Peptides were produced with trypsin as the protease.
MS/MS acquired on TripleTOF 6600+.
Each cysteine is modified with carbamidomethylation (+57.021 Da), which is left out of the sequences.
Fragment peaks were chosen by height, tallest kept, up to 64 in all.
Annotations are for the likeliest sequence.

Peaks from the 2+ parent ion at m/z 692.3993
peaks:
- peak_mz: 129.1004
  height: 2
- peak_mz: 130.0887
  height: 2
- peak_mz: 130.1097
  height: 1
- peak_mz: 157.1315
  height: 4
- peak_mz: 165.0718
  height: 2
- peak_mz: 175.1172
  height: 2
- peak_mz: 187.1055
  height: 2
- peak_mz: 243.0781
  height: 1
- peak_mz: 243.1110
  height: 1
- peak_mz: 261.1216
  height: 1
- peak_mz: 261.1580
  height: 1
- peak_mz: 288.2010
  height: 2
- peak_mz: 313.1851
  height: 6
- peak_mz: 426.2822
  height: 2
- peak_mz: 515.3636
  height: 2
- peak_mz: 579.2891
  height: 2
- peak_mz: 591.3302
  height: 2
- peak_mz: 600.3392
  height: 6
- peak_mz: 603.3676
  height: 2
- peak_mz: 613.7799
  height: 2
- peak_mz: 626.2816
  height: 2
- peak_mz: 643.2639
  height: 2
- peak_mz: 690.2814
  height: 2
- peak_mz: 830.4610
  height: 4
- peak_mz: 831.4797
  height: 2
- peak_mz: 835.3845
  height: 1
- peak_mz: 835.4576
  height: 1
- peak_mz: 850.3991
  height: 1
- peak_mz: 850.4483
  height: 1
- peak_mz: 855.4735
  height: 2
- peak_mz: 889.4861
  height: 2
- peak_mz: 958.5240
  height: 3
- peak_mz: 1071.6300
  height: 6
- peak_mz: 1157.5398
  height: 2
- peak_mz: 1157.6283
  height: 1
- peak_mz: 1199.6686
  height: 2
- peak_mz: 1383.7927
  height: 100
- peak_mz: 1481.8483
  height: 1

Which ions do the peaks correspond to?
y1	175.1172
y2	288.2010
y4	515.3636
y7	830.4610
y8	958.5240
y10	1199.6686
y10++	600.3392
b3	313.1851
y10-H2O++	591.3302
a2	157.1315
p	1383.7927

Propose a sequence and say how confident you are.
AIQLQEADKVIR
Confidence in the match: almost certain, 99%
Close rivals: none

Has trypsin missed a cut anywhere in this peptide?
Uncut after K9; total 1.

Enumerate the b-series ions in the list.
b3.